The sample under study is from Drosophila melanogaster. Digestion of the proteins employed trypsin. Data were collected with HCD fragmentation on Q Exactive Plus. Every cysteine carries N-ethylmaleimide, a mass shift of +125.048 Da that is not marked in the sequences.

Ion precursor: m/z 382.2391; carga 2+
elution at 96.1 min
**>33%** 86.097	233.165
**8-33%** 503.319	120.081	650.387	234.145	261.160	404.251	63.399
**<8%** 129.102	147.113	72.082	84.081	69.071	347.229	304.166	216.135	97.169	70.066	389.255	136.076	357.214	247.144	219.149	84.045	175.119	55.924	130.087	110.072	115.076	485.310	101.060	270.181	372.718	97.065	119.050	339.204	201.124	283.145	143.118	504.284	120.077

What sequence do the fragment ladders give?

The precursor's neutral mass is 762.464 Da, given m/z 382.2391 and charge 2+.

y ladder (C-terminus first), start = water + proton (19.018):
y1 147.113: +128.095 = K
y2 234.145: +87.032 = S
y3 347.229: +113.084 = L/I
y4 404.251: +57.022 = G
y5 503.319: +99.068 = V
y6 650.387: +147.068 = F
From the last y ion to the whole peptide (MH+): 113.08 = L/I

The match is the peptide IFVGLSK. Its calculated mass is 762.464 Da. These steps cannot tell L from I.

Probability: 99%
Peak labels: 147.11 y1, 234.15 y2, 347.23 y3, 404.25 y4, 503.32 y5, 650.39 y6, 261.16 b2, 129.10 y1-18, 130.09 y1-17, 216.14 y2-18, 485.31 y5-18, 233.17 a2, 201.12 LS internal, 219.15 FV-28 internal, 247.14 FV internal, 270.18 VGL internal, 304.17 FVG internal, 357.21 VGLS internal, 72.08 V immonium, 84.08 K-17 immonium, 86.10 L/I immonium, 120.08 F immonium